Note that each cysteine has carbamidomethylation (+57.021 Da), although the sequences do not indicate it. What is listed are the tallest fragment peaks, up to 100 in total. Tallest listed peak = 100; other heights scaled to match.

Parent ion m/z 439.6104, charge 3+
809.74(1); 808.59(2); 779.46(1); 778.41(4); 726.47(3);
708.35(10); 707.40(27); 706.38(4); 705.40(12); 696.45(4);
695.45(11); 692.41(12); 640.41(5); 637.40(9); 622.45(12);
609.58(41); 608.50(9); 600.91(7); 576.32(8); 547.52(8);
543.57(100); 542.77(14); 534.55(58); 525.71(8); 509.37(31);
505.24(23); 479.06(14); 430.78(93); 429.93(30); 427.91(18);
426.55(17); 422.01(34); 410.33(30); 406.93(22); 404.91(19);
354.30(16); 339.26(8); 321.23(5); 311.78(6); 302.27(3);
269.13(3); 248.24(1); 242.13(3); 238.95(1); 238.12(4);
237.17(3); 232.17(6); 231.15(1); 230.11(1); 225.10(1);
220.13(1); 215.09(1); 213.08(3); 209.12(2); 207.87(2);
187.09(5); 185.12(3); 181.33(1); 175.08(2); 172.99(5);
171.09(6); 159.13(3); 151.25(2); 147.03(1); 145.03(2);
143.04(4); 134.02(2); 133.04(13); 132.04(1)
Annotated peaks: y2 +SK[+4.0251] = 238.12, y3 +T = 339.26, y4 +A = 410.33, y5 +V = 509.37, y6 +L = 622.45, y6++ = 311.78, y9++ +SDK[+4.0251] = 479.06, y10++ +E = 543.57, y11++ +K[+4.0251] = 609.58, y11+++ = 406.93, b2 +VK[+4.0251] = 232.17, b6 = 695.45, b7++ +L = 404.91, y1-H2O = 133.04, y8-H2O++ = 426.55, y10-H2O++ = 534.55, b6 isotope = 696.45
Candidate: VK[+4.0251]ESDK[+4.0251]LVATSK[+4.0251] (confidence 99%)
PTMs: a SILAC label on K2, a SILAC label on K6 and a SILAC label on K12
Theoretical neutral mass: 1315.8101 Da
Error: -0.5 ppm
Intensity explained: 48%
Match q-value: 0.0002
Protein's organism: Homo sapiens
Precursor neutral mass: 1315.809 Da

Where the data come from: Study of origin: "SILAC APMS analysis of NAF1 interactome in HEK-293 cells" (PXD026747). The analysed material came from Homo sapiens. Recorded for this sample: strain: Flp-In T-REx 293; material: cells; time: 3 h induction. The peptides result from digestion with trypsin. What were the spectra measured on? LTQ Orbitrap Elite. Low-resolution MS/MS; allow 0.5 m/z on fragment masses.